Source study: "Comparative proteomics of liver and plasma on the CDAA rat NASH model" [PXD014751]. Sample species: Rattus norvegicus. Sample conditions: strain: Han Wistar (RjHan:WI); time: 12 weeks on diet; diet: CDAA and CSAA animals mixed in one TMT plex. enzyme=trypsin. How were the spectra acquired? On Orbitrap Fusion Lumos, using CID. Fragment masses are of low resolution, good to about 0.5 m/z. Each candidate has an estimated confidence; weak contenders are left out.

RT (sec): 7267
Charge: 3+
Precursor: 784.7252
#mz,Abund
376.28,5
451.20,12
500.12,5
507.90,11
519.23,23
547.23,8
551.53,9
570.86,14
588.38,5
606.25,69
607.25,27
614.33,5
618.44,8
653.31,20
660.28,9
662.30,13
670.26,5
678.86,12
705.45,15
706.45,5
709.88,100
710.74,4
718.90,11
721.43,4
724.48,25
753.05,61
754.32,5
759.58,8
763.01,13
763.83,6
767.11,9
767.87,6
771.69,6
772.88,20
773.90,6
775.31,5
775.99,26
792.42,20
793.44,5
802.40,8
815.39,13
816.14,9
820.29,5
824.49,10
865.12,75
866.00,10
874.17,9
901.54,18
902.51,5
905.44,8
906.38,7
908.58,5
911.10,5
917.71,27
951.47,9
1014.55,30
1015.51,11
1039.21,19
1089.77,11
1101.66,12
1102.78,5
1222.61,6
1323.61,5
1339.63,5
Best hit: [+229.1629]-AAQSSQVLSGC[+57.0215]EISVSNETR
Probability correct: 0.99
Calculated mass: 2351.1590 Da
Error: -2.2 ppm
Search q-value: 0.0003
Cleavage: one end was not made by the enzyme
Peaks accounted for: 865.12 -> b15-H2O^2, 606.25 -> y5, 1014.55 -> b8, 607.25 -> y5+i, 917.71 -> b16^2, 775.99 -> y14^2, 724.48 -> b12^2, 519.23 -> y4, 792.42 -> y7, 1039.21 -> b18^2, 901.54 -> b7, 705.45 -> y6, 570.86 -> b10-H2O^2, 815.39 -> b14-H2O^2, 1101.66 -> b9, 1089.77 -> b19^2, 1015.51 -> b8+i, 824.49 -> b14^2, 767.11 -> y14-H2O^2, 551.53 -> b9^2, 874.17 -> b15^2, 660.28 -> b11^2, 802.40 -> b6, 905.44 -> y8, 793.44 -> y7+i, 706.45 -> y6+i, 1102.78 -> b9+i, 588.38 -> y5-H2O, 908.58 -> b16-H2O^2, 775.31 -> y7-NH3, 902.51 -> b7+i